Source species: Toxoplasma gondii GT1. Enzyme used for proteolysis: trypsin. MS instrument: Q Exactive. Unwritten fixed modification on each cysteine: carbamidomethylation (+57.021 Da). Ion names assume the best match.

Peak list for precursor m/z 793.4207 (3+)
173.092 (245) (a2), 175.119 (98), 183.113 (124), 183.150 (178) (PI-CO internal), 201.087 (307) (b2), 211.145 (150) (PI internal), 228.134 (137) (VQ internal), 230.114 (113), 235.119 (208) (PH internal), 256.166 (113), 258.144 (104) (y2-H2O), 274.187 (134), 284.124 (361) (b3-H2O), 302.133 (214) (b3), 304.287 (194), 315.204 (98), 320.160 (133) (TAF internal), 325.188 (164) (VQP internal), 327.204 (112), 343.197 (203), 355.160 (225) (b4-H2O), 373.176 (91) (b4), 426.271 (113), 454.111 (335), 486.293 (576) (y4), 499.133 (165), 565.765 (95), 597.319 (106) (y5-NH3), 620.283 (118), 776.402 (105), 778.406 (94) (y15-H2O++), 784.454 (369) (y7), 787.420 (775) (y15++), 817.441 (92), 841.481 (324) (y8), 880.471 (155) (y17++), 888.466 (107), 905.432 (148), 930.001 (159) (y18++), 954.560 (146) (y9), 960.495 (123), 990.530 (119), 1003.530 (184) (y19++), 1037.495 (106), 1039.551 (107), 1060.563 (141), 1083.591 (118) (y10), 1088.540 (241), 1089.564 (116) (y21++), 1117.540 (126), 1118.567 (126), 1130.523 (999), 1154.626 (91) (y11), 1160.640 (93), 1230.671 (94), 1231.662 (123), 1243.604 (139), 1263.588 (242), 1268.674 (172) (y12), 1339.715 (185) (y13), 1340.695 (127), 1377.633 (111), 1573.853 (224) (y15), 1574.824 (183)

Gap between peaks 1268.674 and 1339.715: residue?
They sit 71.041 apart, and that matches alanine (A) (residue mass 71.037).

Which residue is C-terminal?
It is lysine (K).

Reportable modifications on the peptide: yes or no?
No, nothing to report.

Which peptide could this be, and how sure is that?
AETAFVSVPHANAEIGAVQPIEK
Probability correct: 99%

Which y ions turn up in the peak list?
y4, y7, y8, y9, y10, y11, y12, y13, y15, y17, y18, y19 and y21.